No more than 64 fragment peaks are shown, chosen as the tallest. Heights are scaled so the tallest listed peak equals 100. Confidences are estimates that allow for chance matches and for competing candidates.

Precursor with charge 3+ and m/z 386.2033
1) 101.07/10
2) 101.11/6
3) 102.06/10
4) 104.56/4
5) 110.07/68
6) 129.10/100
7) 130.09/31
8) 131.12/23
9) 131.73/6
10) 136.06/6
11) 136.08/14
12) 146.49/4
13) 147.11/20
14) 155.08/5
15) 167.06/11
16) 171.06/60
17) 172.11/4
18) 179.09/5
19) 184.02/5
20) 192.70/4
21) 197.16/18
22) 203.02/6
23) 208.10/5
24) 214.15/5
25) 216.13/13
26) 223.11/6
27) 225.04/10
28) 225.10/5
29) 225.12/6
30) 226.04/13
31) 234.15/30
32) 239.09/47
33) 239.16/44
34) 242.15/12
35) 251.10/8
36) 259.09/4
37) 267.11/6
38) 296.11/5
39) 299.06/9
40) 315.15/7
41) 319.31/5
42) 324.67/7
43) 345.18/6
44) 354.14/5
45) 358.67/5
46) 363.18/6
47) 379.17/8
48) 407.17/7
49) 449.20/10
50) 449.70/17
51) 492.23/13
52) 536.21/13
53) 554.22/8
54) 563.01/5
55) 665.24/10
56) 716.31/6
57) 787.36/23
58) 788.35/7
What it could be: {"KLQASHEESK": "99%"}
Mods: none | Calculated mass: 1155.5884 Da | Precursor mass error: -0.3 ppm | Intensity explained: 48% | Observed mass: 1155.588 Da
Assigned peaks: y1 (147.11), y2 (234.15), y3 (363.18), y4 (492.23), y5^2+ (315.15), y6 (716.31), y6^2+ (358.67), y7 (787.36), y1-H2O (129.10), y1-NH3 (130.09), y2-H2O (216.13), y3-H2O (345.18), y8-H2O^2+ (449.20), y8-NH3^2+ (449.70), b6-NH3^2+ (324.67), a1 (101.11), int(SHE) (354.14), imm(Q) (101.07), imm(E) (102.06), imm(H) (110.07)

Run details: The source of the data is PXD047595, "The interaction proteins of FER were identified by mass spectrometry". Taxon: Arabidopsis thaliana. Recorded for this sample: genotype: FER-GFP transgenic; treatment: FER-GFP pull-down. Proteolytic enzyme: trypsin. Mass spectrometer: Q Exactive Plus. Fragmentation method: HCD.